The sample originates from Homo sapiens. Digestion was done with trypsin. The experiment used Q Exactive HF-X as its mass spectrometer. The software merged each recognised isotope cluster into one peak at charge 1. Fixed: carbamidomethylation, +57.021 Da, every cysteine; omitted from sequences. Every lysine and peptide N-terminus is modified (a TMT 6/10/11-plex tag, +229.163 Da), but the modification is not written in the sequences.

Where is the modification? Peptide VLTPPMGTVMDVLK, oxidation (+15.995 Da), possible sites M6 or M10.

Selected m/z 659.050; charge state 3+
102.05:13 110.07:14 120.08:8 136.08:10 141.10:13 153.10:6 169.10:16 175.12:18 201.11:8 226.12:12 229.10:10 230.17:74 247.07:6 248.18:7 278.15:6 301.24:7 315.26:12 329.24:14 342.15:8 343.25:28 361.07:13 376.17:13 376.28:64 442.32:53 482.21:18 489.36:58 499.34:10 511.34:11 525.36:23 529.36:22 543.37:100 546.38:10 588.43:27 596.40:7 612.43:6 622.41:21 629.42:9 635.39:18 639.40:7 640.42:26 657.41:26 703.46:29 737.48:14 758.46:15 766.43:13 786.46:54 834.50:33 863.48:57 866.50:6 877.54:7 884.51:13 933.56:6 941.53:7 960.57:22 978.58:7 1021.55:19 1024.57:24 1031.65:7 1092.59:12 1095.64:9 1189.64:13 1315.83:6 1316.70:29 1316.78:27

The ion evidence from y5 at 834.50, b6 at 884.51 and b7 at 941.53 matches a modified M6 and not a modification on M10. With the modification at M6, the peptide reads VLTPPM[+15.9949]GTVMDVLK.

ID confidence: firm
Ion assignments:
376.28 y1 +K
489.36 y2 +L
588.43 y3 +V
703.46 y4 +D
834.50 y5 +M
933.56 y6 +V
329.24 b1 +V
442.32 b2 +L
543.37 b3 +T
640.42 b4 +P
737.48 b5 +P
884.51 b6 +M[+15.9949]
941.53 b7 +G
525.36 b3-H2O
622.41 b4-H2O
866.50 b6-H2O
877.54 b7-CH4SO
978.58 b8-CH4SO
1024.57 b8-H2O
301.24 a1
612.43 a4
247.07 internal MD
342.15 internal PPM[+15.9949]
230.17 whole tag